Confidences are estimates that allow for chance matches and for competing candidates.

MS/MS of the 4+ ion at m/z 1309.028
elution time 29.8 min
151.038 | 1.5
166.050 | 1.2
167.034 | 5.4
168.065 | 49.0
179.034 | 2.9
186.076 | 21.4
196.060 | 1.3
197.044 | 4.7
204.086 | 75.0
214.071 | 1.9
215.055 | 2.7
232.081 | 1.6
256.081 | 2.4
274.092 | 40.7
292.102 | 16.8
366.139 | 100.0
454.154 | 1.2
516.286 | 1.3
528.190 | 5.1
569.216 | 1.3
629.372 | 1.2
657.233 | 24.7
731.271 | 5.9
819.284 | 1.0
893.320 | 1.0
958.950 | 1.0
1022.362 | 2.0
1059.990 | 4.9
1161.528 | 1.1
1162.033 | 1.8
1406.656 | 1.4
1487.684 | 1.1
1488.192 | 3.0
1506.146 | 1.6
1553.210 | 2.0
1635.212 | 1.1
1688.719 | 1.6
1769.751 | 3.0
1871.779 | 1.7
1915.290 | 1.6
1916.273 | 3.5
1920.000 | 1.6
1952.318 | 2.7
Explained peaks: none
Potential peptides: unknown

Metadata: Sample conditions: material: plasma. Digestion protease: trypsin. Fragmentation was carried out by HCD.